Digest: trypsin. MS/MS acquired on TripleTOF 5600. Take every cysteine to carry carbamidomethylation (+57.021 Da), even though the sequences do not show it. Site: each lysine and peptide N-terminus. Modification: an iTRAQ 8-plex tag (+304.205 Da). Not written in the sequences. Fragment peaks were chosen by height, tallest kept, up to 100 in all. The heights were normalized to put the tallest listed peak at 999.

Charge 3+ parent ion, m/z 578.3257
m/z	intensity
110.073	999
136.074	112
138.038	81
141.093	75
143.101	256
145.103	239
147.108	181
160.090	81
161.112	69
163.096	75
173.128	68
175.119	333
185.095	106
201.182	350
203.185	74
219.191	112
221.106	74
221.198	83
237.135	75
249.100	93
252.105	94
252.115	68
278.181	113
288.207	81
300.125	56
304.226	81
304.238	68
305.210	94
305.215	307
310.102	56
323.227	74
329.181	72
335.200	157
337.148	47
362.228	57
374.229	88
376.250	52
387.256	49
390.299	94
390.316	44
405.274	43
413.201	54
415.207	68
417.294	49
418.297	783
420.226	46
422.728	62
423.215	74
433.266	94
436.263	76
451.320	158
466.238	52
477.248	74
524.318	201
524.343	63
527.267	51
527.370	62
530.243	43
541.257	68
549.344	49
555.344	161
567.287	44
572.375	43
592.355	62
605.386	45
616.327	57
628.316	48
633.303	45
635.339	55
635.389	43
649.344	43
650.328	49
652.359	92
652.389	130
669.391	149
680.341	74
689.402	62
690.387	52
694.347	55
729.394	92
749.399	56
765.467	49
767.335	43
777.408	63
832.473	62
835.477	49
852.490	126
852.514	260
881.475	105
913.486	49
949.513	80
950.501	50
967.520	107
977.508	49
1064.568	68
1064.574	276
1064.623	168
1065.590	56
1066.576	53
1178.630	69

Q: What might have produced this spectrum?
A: IHNPDSLQHVLR
Certainty: 0.99

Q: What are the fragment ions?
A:
| m/z | ion |
|---|---|
| 110.07 | Imm-H |
| 175.12 | y1 |
| 278.18 | b2 2+ |
| 288.21 | y2 |
| 305.21 | whole tag |
| 329.18 | internal SLQ |
| 335.20 | b3 2+ |
| 390.30 | a1 |
| 413.20 | internal PDSL |
| 418.30 | b1 |
| 466.24 | internal SLQH |
| 527.37 | a2 |
| 541.26 | internal PDSLQ |
| 649.34 | y11-H2O 2+ |
| 652.36 | b3-NH3 |
| 652.39 | y5 |
| 669.39 | b3 |
| 765.47 | y6 |
| 835.48 | y7-NH3 |
| 852.51 | y7 |
| 881.48 | b5 |
| 949.51 | y8-H2O |
| 950.50 | b6-H2O |
| 967.52 | y8 |
| 1064.57 | b7-NH3 |
| 1064.57 | y9 |
| 1178.63 | y10 |

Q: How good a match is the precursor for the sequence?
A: Calculated m/z 578.3302 implies an error of -7.7 ppm.

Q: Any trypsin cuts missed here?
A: No missed sites.

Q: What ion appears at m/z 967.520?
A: Ion y8 is the peak at m/z 967.520: the last 8 residues (DSLQHVLR), charge 1+.